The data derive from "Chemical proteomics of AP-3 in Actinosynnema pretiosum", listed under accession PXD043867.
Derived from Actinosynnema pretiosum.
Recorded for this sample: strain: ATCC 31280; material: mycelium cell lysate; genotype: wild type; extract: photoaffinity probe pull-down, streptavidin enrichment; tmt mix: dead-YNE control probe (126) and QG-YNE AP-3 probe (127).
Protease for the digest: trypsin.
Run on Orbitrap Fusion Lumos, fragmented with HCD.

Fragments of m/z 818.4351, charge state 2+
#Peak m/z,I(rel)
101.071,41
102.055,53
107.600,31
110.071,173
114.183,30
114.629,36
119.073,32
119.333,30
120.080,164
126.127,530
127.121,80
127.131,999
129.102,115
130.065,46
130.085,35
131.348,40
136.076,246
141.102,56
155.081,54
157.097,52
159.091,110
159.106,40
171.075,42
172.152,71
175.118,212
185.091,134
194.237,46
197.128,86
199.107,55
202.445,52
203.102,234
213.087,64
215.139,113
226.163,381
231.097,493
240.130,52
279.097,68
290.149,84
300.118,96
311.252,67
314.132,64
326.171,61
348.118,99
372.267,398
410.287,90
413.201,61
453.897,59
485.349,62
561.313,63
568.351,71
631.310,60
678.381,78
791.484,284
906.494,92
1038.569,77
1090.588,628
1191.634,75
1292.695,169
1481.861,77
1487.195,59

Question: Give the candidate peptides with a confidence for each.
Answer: TEITTPSDLAFAITR - 0.99

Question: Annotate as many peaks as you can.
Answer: 102.055 [E immonium]; 120.080 [F immonium]; 175.118 [y(1)]; 203.102 [a(2)]; 213.087 [b(2)-H2O]; 231.097 [b(2)]; 290.149 [int AFA]; 300.118 [int PSD]; 326.171 [b(3)-H2O]; 413.201 [int PSDL]; 631.310 [int PSDLAF]; 678.381 [y(6)]; 791.484 [y(7)]; 906.494 [y(8)]; 1090.588 [y(10)]; 1191.634 [y(11)]; 1292.695 [y(12)]

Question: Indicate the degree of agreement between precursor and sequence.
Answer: Taking 818.4331 as the calculated m/z, the error equals +2.5 ppm.

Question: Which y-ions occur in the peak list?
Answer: y1, y6, y7, y8, y10, y11 and y12.

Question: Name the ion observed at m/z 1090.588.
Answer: m/z 1090.588 is y(10): the last 10 residues (PSDLAFAITR), charge 1+.

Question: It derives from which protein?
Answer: SRPBCC domain-containing protein (KCV87_25035, A0AA45L3E4), residues 31 to 45.